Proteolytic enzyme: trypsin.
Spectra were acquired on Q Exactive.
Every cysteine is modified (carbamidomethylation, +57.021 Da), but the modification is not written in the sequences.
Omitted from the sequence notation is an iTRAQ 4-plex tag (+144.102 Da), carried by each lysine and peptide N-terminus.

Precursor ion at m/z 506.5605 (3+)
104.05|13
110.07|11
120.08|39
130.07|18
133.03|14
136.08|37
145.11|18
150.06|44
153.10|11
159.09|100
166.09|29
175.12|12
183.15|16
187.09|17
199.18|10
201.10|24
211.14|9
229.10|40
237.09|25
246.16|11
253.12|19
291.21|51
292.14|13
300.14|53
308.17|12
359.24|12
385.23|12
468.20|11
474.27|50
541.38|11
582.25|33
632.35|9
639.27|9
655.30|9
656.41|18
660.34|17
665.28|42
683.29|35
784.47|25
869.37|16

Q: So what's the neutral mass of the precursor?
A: Mass (neutral) 1516.660 Da, computed as (m/z − 1.00728) × 3.

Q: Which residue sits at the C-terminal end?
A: Methionine [M].

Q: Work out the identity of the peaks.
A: y1+ at 150.06 | y2+ at 237.09 | b1+ at 308.17 | b2+ at 468.20 | b3+ at 582.25 | b4+ at 683.29 | b5+ at 869.37 | b4-H2O+ at 665.28 | a4+ at 655.30 | int(PMA) at 300.14 | imm M at 104.05 | imm Y at 136.08 | imm W at 159.09 | cleaved tag at 145.11

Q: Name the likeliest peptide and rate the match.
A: YCNTWPMAISM
Assignment confidence: high
Lower-ranked matches: none

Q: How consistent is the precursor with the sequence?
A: The calculated value is m/z 506.5618, and the resulting error is -2.5 ppm.

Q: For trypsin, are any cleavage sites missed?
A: It has none.

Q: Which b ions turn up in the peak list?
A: b1, b2, b3, b4 and b5.

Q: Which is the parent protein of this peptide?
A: Sorbitol dehydrogenase (Sord, Q64442), residues 300 to 310.